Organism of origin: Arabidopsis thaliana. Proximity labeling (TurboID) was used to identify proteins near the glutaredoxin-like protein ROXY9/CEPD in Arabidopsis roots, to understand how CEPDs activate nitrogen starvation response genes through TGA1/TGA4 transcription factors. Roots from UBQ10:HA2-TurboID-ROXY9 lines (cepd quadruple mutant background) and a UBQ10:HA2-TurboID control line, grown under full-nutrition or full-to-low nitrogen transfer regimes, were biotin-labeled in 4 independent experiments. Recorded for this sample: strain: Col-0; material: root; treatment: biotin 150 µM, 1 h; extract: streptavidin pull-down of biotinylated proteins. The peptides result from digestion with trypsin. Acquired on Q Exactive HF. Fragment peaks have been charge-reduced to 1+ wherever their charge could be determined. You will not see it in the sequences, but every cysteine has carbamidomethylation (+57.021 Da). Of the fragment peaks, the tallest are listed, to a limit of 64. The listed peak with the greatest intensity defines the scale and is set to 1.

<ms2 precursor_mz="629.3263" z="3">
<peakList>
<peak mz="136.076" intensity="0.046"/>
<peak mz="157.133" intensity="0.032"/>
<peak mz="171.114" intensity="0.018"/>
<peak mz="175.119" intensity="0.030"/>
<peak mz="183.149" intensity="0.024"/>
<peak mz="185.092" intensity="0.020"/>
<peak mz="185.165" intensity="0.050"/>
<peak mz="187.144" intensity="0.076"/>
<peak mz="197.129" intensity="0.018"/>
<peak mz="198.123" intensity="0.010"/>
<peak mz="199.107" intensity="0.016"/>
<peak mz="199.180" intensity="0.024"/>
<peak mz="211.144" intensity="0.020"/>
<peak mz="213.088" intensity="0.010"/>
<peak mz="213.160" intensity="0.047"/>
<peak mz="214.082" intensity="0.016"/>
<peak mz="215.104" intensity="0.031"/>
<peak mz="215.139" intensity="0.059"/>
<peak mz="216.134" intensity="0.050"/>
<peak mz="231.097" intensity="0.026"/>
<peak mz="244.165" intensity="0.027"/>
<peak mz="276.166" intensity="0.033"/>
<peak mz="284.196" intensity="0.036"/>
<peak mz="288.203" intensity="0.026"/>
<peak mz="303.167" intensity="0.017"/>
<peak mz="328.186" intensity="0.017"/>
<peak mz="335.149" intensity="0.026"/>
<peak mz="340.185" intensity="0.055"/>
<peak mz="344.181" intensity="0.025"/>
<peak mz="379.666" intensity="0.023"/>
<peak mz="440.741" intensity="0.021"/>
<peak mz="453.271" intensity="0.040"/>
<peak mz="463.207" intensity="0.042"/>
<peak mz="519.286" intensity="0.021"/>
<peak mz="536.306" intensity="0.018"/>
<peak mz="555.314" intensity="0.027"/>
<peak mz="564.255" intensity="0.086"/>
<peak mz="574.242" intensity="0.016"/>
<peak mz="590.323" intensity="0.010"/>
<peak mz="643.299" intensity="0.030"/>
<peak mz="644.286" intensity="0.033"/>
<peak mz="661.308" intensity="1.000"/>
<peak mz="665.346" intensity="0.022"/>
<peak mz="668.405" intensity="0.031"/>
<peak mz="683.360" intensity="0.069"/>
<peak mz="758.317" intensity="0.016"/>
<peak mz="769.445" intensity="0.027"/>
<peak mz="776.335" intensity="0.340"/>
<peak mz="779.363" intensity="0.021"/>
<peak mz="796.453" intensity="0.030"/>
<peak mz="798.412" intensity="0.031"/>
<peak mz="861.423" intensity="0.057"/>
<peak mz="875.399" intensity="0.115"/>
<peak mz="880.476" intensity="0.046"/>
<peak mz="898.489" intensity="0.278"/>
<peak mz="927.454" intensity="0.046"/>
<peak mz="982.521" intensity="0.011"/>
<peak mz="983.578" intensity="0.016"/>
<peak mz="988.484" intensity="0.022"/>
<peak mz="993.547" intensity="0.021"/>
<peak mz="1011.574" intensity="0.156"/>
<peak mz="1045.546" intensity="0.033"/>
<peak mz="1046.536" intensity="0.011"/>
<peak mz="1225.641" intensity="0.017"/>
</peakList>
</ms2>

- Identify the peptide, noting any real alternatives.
  SKPLELTEIVDPTQCR
ID confidence: almost certain, 99%

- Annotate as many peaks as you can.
  661.308 (y5), 776.335 (y6), 898.489 (b8), 1011.574 (b9), 875.399 (y7), 564.255 (y4), 187.144 (internal-LT-CO), 683.360 (internal-PLELTE), 215.139 (internal-LT), 340.185 (internal-PLE), 216.134 (b2), 185.165 (internal-IV-CO), 213.160 (internal-IV), 880.476 (b8-H2O), 463.207 (y3), 453.271 (internal-PLEL), 644.286 (y5-NH3), 215.104 (internal-VD), 175.119 (y1), 643.299 (y5-H2O), 555.314 (b5), 769.445 (b7), 231.097 (internal-TE), 335.149 (y2), 344.181 (internal-ELT), 183.149 (internal-PL-CO), 379.666 (y6-H2O^2), 988.484 (y8), 440.741 (b8-H2O^2), 185.092 (internal-DP-CO), 211.144 (internal-PL), 197.129 (internal-LT-H2O), 328.186 (internal-IVD), 983.578 (a9), 758.317 (y6-H2O), 199.107 (b2-NH3), 198.123 (b2-H2O), 213.088 (internal-DP)

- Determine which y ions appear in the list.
  y1, y2, y3, y4, y5, y6, y7 and y8.